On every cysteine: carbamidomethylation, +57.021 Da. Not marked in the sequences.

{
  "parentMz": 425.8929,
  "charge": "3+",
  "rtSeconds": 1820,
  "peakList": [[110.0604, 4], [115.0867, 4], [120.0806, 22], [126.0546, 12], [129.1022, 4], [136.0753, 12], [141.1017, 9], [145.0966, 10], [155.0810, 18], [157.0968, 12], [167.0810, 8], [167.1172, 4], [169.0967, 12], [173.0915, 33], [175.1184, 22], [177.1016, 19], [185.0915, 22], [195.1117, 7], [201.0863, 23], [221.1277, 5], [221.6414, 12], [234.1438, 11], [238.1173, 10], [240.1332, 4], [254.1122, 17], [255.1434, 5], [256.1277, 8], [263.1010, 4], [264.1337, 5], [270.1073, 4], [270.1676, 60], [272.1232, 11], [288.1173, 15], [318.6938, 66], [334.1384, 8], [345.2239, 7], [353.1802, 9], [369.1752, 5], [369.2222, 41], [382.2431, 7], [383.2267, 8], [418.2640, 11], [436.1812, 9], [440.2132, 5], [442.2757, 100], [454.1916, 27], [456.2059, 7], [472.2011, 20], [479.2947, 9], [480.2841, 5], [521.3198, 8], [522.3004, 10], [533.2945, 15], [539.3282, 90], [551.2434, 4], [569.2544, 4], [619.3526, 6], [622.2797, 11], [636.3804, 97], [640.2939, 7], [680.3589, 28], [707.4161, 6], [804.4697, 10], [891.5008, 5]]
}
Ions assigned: y_1+ 175.12; y_3+ 345.22; y_4+ 442.28; y_4++ 221.64; y_5+ 539.33; y_5++ 270.17; y_6+ 636.38; y_6++ 318.69; y_7+ 707.42; y_8+ 804.47; y_9+ 891.50; b_2+ 201.09; b_3+ 288.12; b_5+ 472.20; b_6+ 569.25; b_7+ 640.29; y_5-NH3+ 522.30; y_6-NH3+ 619.35; b_3-H2O+ 270.11; b_5-H2O+ 454.19; b_6-H2O+ 551.24; b_7-H2O+ 622.28; a_2+ 173.09; int PA-CO 141.10; int PG 155.08; int SP-CO 157.10; int SP-H2O 167.08; int PP-CO 167.12; int PA 169.10; int SP 185.09; int PP 195.11; int SPA-H2O 238.12; int SPS-H2O 254.11; int SPA 256.13; int SPS 272.12; int PSPA 353.18; int SPSP 369.18
Best hit: AESPSPAPPPGLR
Posterior probability: 0.99
PTMs: none; Explained intensity: 74%; Source protein: Spindlin interactor and repressor of chromatin-binding protein (SPINDOC, Q9BUA3); Protein positions: 306-318

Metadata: Sample from Homo sapiens. Digested with trypsin. Fragmented by HCD.